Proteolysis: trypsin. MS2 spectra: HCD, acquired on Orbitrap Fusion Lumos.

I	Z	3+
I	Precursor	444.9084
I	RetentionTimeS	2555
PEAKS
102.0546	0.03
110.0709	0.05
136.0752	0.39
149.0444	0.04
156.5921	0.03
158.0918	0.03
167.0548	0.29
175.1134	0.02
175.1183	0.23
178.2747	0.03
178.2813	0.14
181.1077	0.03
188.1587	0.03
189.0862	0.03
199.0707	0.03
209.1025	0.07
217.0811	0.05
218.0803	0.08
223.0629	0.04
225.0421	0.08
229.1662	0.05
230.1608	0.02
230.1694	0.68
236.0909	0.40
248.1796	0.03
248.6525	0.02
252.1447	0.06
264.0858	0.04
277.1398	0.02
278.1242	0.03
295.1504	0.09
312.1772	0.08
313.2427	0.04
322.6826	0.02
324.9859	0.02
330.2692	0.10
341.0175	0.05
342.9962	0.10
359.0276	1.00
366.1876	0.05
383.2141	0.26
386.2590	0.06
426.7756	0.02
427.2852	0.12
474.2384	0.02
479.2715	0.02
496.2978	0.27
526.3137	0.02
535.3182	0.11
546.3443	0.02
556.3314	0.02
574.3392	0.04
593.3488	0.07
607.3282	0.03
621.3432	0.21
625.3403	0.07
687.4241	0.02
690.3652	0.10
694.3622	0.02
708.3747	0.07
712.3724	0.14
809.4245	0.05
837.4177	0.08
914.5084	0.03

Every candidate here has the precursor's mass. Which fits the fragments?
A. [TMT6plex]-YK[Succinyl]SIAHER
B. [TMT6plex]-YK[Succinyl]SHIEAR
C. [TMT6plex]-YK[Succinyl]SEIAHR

Pick C, [TMT6plex]-YK[Succinyl]SEIAHR. Matched fragment ions of the b and y series: 5 for A, 5 for B and 11 for C.

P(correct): 90%
Fragment matches: 102.05: imm. E, 110.07: imm. H, 136.08: imm. Y, 156.59: y2++, 158.09: y1-NH3, 175.12: y1, 230.17: tag ion, 248.65: y4++, 295.15: y2-NH3, 312.18: y2, 366.19: y3-NH3, 383.21: y3, 479.27: y4-NH3, 496.30: y4, 593.35: a2, 607.33: y5-H2O, 621.34: b2, 625.34: y5, 690.37: b3-H2O, 694.36: y6-H2O, 708.37: b3, 712.37: y6, 809.42: a4, 837.42: b4